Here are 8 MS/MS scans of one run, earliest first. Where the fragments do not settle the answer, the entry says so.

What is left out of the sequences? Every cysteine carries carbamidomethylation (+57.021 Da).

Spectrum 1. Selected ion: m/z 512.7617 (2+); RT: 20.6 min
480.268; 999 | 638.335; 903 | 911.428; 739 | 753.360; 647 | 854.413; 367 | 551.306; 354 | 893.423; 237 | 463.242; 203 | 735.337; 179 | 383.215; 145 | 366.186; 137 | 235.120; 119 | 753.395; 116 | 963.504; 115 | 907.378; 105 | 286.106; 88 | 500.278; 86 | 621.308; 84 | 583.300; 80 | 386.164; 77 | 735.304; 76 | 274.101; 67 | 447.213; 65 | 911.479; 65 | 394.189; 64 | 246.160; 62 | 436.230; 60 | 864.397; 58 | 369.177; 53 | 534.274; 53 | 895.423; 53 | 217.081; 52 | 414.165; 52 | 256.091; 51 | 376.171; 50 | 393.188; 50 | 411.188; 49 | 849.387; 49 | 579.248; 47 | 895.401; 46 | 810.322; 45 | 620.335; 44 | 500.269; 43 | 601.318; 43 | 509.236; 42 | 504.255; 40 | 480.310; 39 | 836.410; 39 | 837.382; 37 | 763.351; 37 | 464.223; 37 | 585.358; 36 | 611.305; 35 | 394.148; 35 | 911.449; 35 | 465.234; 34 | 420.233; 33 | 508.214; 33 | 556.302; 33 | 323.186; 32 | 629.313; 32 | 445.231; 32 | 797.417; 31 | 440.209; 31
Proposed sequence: unassigned

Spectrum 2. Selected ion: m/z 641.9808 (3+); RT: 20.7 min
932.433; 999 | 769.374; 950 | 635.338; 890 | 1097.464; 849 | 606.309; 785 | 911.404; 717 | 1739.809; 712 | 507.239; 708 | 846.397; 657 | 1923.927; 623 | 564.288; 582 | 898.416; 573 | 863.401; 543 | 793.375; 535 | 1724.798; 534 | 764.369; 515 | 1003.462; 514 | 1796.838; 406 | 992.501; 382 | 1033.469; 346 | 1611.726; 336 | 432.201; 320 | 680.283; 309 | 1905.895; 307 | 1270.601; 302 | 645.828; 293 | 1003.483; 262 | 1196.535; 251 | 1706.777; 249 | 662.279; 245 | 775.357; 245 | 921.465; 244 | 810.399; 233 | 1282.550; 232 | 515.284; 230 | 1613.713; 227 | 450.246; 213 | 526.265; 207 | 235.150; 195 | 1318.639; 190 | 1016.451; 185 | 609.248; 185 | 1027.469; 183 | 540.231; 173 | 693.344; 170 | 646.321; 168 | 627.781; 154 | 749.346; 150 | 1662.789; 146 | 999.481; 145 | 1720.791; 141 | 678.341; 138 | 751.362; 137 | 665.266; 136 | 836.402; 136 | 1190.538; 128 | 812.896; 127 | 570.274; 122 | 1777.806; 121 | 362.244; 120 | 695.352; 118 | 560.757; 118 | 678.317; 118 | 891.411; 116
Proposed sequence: KALDSYDKAYYVGTDSK [confident]
Share of listed intensity explained: 41% | Bonds covered: 12 of 16 | Species: Escherichia coli
Peak labels:
507.239,y5
606.309,y6
769.374,y7
932.433,y8
1003.483,y9
1611.726,y14
1724.798,y15
898.416,y16 2+
515.284,b5
678.341,b6
793.375,b7
921.465,b8
992.501,b9
1318.639,b11
1777.806,b16
432.201,y4-H2O
751.362,y7-H2O
1706.777,y15-H2O
775.357,b7-H2O
1923.927,p
526.265,int. KAYY
Probable second peptide in the scan: SVGEM[Oxidation]AENQFR, 2+, precursor 642.28. Ions: y3 450.246, y4 564.288, y6 764.369, y7 911.404, y9 1097.464, y10 1196.535

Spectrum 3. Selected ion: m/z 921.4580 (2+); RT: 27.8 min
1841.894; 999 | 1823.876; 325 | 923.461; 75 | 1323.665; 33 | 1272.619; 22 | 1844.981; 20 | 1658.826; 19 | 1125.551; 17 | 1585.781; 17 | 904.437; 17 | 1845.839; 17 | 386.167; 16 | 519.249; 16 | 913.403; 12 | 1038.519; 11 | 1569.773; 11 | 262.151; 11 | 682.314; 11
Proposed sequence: QQEIAFSDKLYAADSR [fairly confident]
Share of listed intensity explained: 70% | Bonds covered: 8 of 15 | Species: Escherichia coli
Peak labels:
262.151,y2
519.249,y5
682.314,y6
1038.519,y9
1125.551,y10
1272.619,y11
1585.781,y14
386.167,b3
1323.665,b11
1841.894,p

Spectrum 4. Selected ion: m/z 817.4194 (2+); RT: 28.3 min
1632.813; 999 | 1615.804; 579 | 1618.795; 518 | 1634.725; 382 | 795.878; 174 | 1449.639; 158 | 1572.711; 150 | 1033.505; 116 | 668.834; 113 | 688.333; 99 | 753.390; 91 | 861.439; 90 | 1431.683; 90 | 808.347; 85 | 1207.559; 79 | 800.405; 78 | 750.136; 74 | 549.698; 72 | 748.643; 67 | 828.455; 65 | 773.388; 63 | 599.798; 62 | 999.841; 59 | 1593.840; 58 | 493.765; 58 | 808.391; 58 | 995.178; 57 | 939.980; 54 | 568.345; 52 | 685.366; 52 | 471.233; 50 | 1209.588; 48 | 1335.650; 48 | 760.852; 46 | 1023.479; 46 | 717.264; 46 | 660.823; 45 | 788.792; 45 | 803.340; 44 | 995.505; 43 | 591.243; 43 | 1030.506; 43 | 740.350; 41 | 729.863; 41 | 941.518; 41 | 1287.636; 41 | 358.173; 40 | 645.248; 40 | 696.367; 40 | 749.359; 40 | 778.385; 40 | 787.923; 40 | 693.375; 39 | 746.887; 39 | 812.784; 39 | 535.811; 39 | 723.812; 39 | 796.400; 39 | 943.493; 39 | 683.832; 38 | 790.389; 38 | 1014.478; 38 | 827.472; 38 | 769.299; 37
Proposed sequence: QGLKVSCPEEIAFR [fairly confident]
Share of listed intensity explained: 7% | Bonds covered: 4 of 13 | Species: Escherichia coli
Peak labels:
861.439,y7
1207.559,y10
1335.650,y11
753.390,y13 2+
773.388,b7
808.391,p-H2O 2+

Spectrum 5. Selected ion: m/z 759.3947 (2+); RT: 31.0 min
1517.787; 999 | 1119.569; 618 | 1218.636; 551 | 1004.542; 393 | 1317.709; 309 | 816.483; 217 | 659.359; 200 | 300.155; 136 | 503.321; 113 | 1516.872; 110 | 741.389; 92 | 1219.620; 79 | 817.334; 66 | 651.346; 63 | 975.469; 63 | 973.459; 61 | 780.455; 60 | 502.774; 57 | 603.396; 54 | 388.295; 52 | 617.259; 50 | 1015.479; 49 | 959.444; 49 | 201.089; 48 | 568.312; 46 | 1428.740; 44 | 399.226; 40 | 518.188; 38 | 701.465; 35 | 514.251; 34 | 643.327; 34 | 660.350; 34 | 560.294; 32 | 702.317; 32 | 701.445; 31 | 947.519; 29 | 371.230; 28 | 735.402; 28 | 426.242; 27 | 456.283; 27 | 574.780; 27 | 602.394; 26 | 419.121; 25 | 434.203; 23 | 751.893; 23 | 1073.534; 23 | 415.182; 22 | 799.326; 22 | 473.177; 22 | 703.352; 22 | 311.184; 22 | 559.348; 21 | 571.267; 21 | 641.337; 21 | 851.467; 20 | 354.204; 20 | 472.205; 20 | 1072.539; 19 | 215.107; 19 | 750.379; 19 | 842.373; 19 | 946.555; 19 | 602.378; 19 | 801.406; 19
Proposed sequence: unknown

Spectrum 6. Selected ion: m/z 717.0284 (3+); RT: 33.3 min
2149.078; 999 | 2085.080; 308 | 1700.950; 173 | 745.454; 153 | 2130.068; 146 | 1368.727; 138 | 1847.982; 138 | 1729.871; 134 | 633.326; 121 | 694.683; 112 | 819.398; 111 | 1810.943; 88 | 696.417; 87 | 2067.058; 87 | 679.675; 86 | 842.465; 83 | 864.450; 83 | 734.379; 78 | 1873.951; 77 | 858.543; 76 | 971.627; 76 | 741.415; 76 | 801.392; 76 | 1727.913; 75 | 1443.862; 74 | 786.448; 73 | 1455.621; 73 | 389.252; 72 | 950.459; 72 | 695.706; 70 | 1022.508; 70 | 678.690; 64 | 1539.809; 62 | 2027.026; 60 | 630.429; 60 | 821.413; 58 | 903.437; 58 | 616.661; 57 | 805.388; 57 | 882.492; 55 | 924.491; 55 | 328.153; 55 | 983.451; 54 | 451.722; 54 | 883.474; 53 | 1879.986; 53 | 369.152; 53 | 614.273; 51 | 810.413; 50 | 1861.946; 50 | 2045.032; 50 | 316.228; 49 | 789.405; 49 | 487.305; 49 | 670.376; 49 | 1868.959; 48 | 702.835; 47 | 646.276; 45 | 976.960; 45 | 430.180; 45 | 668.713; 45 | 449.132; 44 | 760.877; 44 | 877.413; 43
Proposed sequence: DGEM[Oxidation]EESKQQLIDKLLTR [confident]
Share of listed intensity explained: 38% | Bonds covered: 10 of 17 | Species: Escherichia coli
Peak labels:
389.252,y3
630.429,y5
745.454,y6
858.543,y7
971.627,y8
786.448,y13 2+
1700.950,y14
1847.982,y15
924.491,y15 2+
678.690,y17 3+
449.132,b4
646.276,b11 2+
1873.951,b16
842.465,y14-NH3 2+
2149.078,p

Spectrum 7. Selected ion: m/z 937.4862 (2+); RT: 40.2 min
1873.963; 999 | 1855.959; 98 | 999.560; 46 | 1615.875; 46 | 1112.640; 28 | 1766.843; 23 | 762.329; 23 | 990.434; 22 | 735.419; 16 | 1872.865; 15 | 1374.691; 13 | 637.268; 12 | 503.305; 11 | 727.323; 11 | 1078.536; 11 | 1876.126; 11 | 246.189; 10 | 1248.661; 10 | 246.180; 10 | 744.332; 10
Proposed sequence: EEFGGELIDGGPWLKVK [fairly confident]
Share of listed intensity explained: 82% | Bonds covered: 5 of 16 | Species: Escherichia coli
Peak labels:
246.180,y2
999.560,y9
1112.640,y10
1615.875,y15
762.329,b7
990.434,b9
1873.963,p

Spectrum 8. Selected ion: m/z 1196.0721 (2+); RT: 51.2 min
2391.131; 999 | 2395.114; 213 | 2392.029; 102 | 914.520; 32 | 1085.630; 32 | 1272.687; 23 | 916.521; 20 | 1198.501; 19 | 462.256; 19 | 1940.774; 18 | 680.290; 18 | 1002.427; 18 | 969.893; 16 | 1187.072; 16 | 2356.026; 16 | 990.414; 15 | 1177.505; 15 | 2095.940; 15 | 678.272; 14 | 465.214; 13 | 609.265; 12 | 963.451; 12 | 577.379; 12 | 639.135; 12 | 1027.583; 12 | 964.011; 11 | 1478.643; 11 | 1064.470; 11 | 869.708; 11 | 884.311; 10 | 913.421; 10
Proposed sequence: VSGGSYEYFEGMGLPELISEVK [fairly confident]
Share of listed intensity explained: 64% | Bonds covered: 5 of 21 | Species: Escherichia coli
Peak labels:
462.256,y4
914.520,y8
1272.687,y12
680.290,b7
990.414,b9
1187.072,p-H2O 2+
2391.131,p

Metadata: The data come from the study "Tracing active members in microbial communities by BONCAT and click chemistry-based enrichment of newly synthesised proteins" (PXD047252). Species in the dataset: Saccharomyces cerevisiae and Escherichia coli str. K-12 substr. W3110. Experimental condition: extract: newly synthesised protein eluate (amino acid-blocked streptavidin beads). Proteolysis: trypsin. These spectra were measured on Bruker Daltonics timsTOF series.